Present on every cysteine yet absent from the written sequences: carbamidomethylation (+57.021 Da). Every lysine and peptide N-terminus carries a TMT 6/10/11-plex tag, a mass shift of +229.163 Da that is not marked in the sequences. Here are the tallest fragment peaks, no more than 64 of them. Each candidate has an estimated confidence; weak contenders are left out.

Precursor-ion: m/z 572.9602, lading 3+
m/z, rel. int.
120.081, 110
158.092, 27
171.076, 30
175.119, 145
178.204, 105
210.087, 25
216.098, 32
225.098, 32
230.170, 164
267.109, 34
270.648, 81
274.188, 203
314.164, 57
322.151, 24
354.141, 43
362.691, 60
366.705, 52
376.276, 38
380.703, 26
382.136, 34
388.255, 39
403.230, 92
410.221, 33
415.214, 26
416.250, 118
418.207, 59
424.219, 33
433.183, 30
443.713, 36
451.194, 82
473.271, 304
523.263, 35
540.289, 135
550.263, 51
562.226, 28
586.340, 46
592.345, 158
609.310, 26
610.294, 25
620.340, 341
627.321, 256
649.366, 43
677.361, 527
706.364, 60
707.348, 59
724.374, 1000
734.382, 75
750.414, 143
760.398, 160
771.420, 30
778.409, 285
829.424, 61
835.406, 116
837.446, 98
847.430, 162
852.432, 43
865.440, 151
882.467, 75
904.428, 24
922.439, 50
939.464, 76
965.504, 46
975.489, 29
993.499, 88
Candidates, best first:
- WGFGTSQPSHEVR, 99%
Elemental formula: C74[13C]4H114N21[15N]O22
Calculated mass: 1715.8583 Da
Matched intensity: 88%
Species: Mus musculus
Measured neutral mass: 1715.859 Da
Residues whose order the peaks leave open: none
Annotation: 724.374 = y6, 677.361 = b4, 620.340 = b3, 473.271 = b2, 778.409 = b5, 627.321 = y5, 274.188 = y2, 230.170 = tag ion, 847.430 = b6-H2O, 760.398 = b5-H2O, 592.345 = a3, 865.440 = b6, 175.119 = y1, 750.414 = a5, 540.289 = y4, 416.250 = b1, 835.406 = y7-NH3, 120.081 = imm F, 837.446 = a6, 403.230 = y3, 993.499 = b7, 451.194 = int(PSHE), 270.648 = y4++, 939.464 = y8, 706.364 = y6-H2O, 362.691 = y6++, 707.348 = y6-NH3, 418.207 = y7-NH3++, 314.164 = y5++, 550.263 = int(PSHEV), 922.439 = y8-NH3, 965.504 = a7, 852.432 = y7, 649.366 = a4, 354.141 = int(SHE), 388.255 = a1, 523.263 = y4-NH3, 267.109 = int(HE), 216.098 = int(SQ), 225.098 = int(SH), 975.489 = b7-H2O, 158.092 = y1-NH3, 609.310 = y5-H2O, 610.294 = y5-NH3, 322.151 = int(PSH)

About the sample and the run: The biological source of the sample is Mus musculus. Sample conditions: run type: fraction series; material: liver; genotype: Hlcs floxed; time: 24 h fasted; tmt mix: eGFP-injected control and iCre-injected Hlcs liver knockout; fraction: 6. For digestion, trypsin was used. The measurements used Orbitrap Fusion Lumos as the mass spectrometer and HCD for fragmentation.